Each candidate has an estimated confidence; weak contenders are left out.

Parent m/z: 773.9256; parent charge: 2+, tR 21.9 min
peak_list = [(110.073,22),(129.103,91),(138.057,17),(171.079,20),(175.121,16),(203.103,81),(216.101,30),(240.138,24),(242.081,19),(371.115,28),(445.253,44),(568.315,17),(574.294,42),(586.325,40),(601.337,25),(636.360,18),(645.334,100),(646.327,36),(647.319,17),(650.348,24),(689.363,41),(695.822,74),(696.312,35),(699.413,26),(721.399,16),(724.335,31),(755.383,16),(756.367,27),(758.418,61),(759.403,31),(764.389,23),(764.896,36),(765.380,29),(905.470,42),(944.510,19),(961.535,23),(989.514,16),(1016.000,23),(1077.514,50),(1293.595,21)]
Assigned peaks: 961.535 = y10 | 216.101 = b2 +SQ | 586.325 = b5 +EKL | 699.413 = b6 +I | 944.510 = b9 +SSA | 721.399 = b14++ | 568.315 = b5-H2O
Interpretation: SQEKLISSAKQVAAS, 90%
Precursor error: +0.3 ppm; Cleavages seen: 5 of 14; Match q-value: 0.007; Source protein: Talin-1 (TLN1, Q9Y490); Position in protein: 2420-2434; Organism: Homo sapiens

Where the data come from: The biological material was derived from Homo sapiens. Sample details: material: blood serum; clinical group: healthy; extract: endogenous peptides (below 10 kDa ultrafiltrate, C18 desalted). A protease was not used on the sample before the peptides were measured. The data come from Q Exactive HF.